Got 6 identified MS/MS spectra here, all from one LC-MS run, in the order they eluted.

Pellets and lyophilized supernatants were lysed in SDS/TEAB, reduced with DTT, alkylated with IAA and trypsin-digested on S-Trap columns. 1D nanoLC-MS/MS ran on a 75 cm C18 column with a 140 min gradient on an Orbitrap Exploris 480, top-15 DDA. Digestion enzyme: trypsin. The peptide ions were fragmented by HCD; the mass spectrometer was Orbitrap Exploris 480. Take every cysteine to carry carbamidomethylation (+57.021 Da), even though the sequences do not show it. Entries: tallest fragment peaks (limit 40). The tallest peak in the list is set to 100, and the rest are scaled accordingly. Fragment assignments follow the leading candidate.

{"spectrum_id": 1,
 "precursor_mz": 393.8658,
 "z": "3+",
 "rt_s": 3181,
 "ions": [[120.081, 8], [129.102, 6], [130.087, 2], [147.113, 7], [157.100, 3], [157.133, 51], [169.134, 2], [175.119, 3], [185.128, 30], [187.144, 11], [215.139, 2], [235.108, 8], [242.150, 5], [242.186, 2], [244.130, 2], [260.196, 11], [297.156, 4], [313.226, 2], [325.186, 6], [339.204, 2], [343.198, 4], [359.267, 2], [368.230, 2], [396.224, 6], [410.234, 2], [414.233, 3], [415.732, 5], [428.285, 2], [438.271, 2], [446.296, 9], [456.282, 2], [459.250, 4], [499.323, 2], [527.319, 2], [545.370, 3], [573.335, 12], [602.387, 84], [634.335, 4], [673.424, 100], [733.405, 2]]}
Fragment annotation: 175.119 is y1 | 634.335 is y5 | 733.405 is y6 | 415.732 is y7^2 | 459.250 is y8^2 | 235.108 is a2 | 120.081 is imm. F
What it could be:
- DFSPVEMAKR, probability 0.90
Mods: none; Observed mass: 1178.576 Da; Order not shown by the fragments: D1-F2, E6-K9
Apparently also in the isolation window: IAGVSVLK (2+, m/z 393.76): 147.113 is y1 | 185.128 is b2 | 242.150 is b3 | 260.196 is y2 | 359.267 is y3 | 446.296 is y4 | 527.319 is b6 | 545.370 is y5 | 602.387 is y6 | 673.424 is y7

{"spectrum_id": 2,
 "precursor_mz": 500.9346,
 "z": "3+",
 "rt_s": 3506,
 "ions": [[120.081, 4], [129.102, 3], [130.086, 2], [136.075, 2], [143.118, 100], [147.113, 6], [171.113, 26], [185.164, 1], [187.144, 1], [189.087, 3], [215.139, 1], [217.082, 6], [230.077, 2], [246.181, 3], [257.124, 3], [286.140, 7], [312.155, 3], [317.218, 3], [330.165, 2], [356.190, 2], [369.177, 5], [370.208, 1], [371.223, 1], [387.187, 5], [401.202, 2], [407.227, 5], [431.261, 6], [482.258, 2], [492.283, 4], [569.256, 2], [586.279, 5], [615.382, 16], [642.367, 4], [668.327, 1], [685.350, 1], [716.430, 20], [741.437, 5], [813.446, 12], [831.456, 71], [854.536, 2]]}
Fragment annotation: 147.113 is y1 | 642.367 is y6 | 741.437 is y7 | 371.223 is y7^2 | 230.077 is b2 | 129.102 is y1-H2O | 130.086 is y1-NH3 | 120.081 is imm. F
What it could be:
- DNGFNVIVGQRPGK, probability 0.90
Mods: none; Observed mass: 1499.782 Da; Order not shown by the fragments: D1-N2, G3-I7, G9-G13
Apparently also in the isolation window: GIDTLANAVK (2+, m/z 501.29): 171.113 is b2 | 246.181 is y2 | 286.140 is b3 | 317.218 is y3 | 387.187 is b4 | 431.261 is y4 | 615.382 is y6 | 685.350 is b7 | 716.430 is y7 | 831.456 is y8

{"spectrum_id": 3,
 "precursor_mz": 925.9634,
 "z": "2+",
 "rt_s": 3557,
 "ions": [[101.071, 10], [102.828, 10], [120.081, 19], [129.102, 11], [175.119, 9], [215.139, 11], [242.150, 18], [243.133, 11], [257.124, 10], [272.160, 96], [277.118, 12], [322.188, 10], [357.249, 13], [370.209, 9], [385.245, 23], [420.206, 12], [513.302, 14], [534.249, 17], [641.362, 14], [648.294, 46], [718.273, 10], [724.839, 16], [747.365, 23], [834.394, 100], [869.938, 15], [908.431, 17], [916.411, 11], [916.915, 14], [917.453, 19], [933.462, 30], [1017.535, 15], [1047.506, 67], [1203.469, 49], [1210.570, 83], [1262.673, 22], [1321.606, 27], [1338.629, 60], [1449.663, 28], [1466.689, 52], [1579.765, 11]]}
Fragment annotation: 420.206 is y4 | 534.249 is y5 | 648.294 is y6 | 747.365 is y7 | 834.394 is y8 | 933.462 is y9 | 1047.506 is y10 | 1210.570 is y11 | 1338.629 is y12 | 1466.689 is y13 | 1579.765 is y14 | 272.160 is b3 | 385.245 is b4 | 513.302 is b5 | 641.362 is b6 | 1017.535 is b9 | 129.102 is y1-H2O | 1321.606 is y12-NH3 | 1449.663 is y13-NH3 | 724.839 is y13-H2O^2 | 357.249 is a4 | 917.453 is prec-NH3^2 | 242.150 is internal-IQ | 257.124 is internal-QQ | 370.209 is internal-IQQ | 101.071 is imm. Q
What it could be:
- TGIIQQYNVSVNNGSEK, probability 0.99
Mods: none; Observed mass: 1849.912 Da; Order not shown by the fragments: T1-I3, G14-K17

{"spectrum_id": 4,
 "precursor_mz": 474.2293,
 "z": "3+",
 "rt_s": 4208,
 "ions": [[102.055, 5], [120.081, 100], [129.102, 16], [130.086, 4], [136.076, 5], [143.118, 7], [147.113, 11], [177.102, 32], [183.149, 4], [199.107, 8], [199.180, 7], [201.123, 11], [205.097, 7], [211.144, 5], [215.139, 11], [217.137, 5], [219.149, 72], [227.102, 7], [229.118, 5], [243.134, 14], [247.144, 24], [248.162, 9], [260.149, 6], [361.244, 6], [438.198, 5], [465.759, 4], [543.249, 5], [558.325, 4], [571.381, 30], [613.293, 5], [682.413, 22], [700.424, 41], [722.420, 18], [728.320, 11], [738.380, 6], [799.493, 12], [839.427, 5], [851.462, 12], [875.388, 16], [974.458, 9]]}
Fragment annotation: 147.113 is y1 | 613.293 is y5 | 728.320 is y6 | 875.388 is y7 | 438.198 is y7^2 | 974.458 is y8 | 205.097 is b2 | 129.102 is y1-H2O | 130.086 is y1-NH3 | 543.249 is y9-H2O^2 | 177.102 is a2 | 102.055 is imm. E | 120.081 is imm. F
What it could be:
- GFIEVFDEEAHK, probability 0.99
Mods: none; Observed mass: 1419.666 Da; Order not shown by the fragments: G1-F2, I3-E4, E8-H11
Apparently also in the isolation window: FVEPLITK (2+, m/z 473.78): 247.144 is b2 | 248.162 is y2 | 361.244 is y3 | 571.381 is y5 | 700.424 is y6 | 799.493 is y7

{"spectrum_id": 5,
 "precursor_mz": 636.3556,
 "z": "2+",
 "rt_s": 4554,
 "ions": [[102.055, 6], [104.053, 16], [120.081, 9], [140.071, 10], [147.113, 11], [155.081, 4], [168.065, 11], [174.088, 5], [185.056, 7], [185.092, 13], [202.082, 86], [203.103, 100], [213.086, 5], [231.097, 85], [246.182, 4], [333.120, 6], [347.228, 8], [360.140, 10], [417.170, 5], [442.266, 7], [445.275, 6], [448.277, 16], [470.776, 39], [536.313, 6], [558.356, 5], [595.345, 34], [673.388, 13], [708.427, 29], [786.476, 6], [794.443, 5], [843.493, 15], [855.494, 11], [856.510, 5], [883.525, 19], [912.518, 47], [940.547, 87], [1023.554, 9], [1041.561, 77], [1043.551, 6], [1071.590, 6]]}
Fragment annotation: 147.113 is y1 | 246.182 is y2 | 786.476 is y8 | 883.525 is y9 | 442.266 is y9^2 | 102.055 is imm. E | 104.053 is imm. M
What it could be:
- VGMTPAGVAELVK, probability 0.90
Mods: none; Observed mass: 1270.697 Da; Order not shown by the fragments: V1-T4, A6-L11
Apparently also in the isolation window: TEEGFIFTTVK (2+, m/z 636.33): 231.097 is b2 | 347.228 is y3 | 360.140 is b3 | 448.277 is y4 | 595.345 is y5 | 708.427 is y6 | 855.494 is y7 | 912.518 is y8 | 1041.561 is y9

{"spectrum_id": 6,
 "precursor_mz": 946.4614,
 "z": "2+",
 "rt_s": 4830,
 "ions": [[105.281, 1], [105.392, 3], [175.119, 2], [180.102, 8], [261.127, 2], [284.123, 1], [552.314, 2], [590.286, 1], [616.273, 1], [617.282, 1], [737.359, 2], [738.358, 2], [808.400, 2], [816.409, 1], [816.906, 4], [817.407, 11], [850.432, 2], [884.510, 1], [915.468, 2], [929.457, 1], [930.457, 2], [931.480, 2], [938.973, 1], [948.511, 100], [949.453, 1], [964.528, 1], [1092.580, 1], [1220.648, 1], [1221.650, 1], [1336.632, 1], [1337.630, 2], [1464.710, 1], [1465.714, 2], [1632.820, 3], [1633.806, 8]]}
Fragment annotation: 175.119 is y1 | 590.286 is y5 | 737.359 is y6 | 850.432 is y7 | 816.409 is y14^2 | 261.127 is b2
What it could be:
- LM(+15.99)PADEQQLLFENTAR, probability 0.90
Mods: oxidation on M2; Observed mass: 1890.908 Da; Order not shown by the fragments: L1-M2, P3-L9, E12-A15